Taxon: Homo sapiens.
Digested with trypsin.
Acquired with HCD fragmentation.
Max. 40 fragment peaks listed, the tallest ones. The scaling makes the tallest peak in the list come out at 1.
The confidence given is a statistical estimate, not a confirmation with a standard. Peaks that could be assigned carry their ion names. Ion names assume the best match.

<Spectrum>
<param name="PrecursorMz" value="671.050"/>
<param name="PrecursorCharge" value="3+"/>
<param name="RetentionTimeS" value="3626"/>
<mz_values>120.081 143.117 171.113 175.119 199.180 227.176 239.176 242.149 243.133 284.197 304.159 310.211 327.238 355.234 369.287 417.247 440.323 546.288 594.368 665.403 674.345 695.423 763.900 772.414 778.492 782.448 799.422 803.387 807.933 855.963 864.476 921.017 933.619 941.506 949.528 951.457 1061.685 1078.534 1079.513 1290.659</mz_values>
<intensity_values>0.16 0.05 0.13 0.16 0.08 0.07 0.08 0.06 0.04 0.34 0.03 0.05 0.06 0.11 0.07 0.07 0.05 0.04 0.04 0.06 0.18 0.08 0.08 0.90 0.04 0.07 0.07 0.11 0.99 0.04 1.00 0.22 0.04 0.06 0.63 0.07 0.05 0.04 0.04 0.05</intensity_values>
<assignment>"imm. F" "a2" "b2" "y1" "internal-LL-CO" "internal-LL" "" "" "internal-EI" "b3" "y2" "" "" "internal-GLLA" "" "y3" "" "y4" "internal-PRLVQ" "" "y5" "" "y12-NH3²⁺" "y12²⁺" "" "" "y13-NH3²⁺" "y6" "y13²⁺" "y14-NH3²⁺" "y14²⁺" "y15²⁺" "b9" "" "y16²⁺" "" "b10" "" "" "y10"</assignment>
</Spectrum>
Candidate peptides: {"LGLLAPRLVQFEQEIER": "99%"}
Modified residues: none
Molecular formula: C91H151N25O26
Monoisotopic mass: 2010.1262 Da
Intensity explained: 87%
Cleavages seen: 14 of 16
From protein: GAS2-like protein 1 (GAS2L1, Q99501)
Residues: 150-166
Protein's organism: Homo sapiens
Observed mass: 2010.128 Da
Order not fixed by the main ion series: P6-R7, L8-V9